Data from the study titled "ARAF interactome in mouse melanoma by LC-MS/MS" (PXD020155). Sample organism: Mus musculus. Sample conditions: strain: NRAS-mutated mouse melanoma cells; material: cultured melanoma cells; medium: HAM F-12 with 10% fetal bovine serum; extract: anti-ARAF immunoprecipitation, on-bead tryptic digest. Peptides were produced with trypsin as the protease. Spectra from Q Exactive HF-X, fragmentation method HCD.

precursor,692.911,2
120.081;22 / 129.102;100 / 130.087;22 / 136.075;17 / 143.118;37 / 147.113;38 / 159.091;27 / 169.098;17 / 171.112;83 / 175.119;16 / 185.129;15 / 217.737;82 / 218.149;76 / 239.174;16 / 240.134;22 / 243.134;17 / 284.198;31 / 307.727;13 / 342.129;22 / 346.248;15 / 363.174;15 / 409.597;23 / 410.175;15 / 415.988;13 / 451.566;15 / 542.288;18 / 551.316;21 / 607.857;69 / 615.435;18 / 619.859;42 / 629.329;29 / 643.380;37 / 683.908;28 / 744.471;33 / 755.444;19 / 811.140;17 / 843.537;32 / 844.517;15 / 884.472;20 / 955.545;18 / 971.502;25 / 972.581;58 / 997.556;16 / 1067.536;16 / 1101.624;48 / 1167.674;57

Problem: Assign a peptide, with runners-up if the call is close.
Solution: VALEEVERLKAK (prob. 99%)

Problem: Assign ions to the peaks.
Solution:
mz,ion
129.102,y1-H2O
130.087,y1-NH3
143.118,a2
147.113,y1
171.112,b2
185.129,internal-AL
218.149,y2
243.134,internal-LE
284.198,b3
346.248,y3
542.288,b5
551.316,y9^2
607.857,y10^2
615.435,y5
619.859,b11^2
643.380,y11^2
683.908,p-H2O^2
744.471,y6
843.537,y7
955.545,y8-NH3
972.581,y8
1101.624,y9
1167.674,b10

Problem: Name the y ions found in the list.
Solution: y1, y2, y3, y5, y6, y7, y8, y9, y10 and y11.

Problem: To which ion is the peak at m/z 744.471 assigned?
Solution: m/z 744.471 is identified as y6, representing the last 6 residues (ERLKAK), charge 1+.

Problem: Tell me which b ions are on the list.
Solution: b2, b3, b5, b10 and b11.